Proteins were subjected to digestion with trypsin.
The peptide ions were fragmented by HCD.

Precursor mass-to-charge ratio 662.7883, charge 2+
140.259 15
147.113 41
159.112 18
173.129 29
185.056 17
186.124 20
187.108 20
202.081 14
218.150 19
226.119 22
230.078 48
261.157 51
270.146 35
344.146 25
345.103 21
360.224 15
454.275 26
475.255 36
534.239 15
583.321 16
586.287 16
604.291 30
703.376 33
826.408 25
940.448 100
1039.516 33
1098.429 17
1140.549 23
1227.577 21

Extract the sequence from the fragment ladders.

The precursor's neutral mass is 1323.562 Da, given m/z 662.7883 and charge 2+.

y series, C-terminal end first, starting from the mass of water plus a proton (19.018):
y1 147.113: +128.095 = K
y2 261.157: +114.044 = N
y3 360.224: +99.067 = V
y4 475.255: +115.031 = D
y5 604.291: +129.036 = E
y6 703.376: +99.085 = V
From the last y ion to the intact peptide (MH+): 621.19 = unidentified residues

In the b series, reading runs from the N-terminus and begins at a proton (1.007):
b2 230.078: +229.071 = a gap that could be D + N
b3 345.103: +115.025 = D

Between the cleavages of b 345.103 and y 703.376, by the precursor mass: 277.10 = a gap that could be N + Y

Putting the steps together: [gap 229.071]D[gap 277.10]VEDVNK. This is not a full sequence.

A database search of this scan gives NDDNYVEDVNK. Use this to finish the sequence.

- ND: calculated 229.070, observed 229.071
- NY: calculated 277.106, observed 277.10
Peptide mass: 1323.558 Da (calculated).

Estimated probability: 0.99
Explained peaks: 147.113 y1, 202.081 a2, 230.078 b2, 261.157 y2, 344.146 int(VED), 345.103 b3, 360.224 y3, 475.255 y4, 586.287 y5-H2O, 604.291 y5, 703.376 y6